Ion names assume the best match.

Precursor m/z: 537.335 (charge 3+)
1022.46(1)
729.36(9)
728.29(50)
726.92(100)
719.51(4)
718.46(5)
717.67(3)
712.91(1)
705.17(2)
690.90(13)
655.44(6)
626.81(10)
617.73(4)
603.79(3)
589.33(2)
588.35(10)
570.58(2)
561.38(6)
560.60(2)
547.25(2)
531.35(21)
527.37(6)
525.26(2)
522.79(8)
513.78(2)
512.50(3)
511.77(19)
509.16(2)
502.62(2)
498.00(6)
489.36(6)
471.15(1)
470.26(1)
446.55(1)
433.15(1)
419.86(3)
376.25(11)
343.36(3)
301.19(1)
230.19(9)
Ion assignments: 376.25 is y1, 489.36 is y2, 588.35 is y3, 419.86 is y5++, 626.81 is y9++, 655.44 is y10++, 511.77 is b8++, 531.35 is precursor-H2O+++, 589.33 is y3 13C
Proposed sequence: (tmt)-AGIISTVEVLK(tmt), carrying a sodium ion in place of a proton (+21.982 Da) at an undetermined site
Match confidence: strong, 90%
Observed mass: 1608.983 Da

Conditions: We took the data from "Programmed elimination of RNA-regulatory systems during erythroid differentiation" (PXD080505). Species in the dataset: Homo sapiens and Mus musculus. The sample: material: sorted blood reticulocytes; method: TMT multiplexed, SPS-MS3 with FAIMS; fraction: BPRP fraction 02. Protein cleavage by trypsin. Note that fragmentation was by CID. Fragment m/z values are accurate only to about 0.5.